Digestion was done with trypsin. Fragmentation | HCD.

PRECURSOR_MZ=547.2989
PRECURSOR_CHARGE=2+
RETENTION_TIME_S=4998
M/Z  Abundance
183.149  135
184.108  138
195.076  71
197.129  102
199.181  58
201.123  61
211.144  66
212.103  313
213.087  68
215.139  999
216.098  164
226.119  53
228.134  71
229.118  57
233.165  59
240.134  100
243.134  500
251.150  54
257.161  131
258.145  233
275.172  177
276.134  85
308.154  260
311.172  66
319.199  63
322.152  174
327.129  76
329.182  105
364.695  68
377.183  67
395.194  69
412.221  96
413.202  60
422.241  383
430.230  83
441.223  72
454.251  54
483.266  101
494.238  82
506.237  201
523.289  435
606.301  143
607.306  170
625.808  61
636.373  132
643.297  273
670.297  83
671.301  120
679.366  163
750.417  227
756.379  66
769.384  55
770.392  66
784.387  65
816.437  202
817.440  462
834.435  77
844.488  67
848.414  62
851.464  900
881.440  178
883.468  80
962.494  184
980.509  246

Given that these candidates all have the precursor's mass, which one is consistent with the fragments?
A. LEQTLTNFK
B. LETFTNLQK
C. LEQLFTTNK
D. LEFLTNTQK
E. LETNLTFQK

E: LETNLTFQK. Number of matched b and y ions: 3 for A, 5 for B, 3 for C, 4 for D and 8 for E.

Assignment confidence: secure, 99%
Annotation: a(2) (215.139), TN internal (216.098), NL internal (228.134), b(2) (243.134), y(2)-18 (257.161), y(2)-17 (258.145), y(2) (275.172), FQ internal (276.134), TNL-18 internal (311.172), TNL internal (329.182), TFQ internal (377.183), y(3) (422.241), TNLT internal (430.230), y(4) (523.289), y(5) (636.373), y(6) (750.417), y(7)-17 (834.435), y(7) (851.464), y(8)-18 (962.494), y(8) (980.509)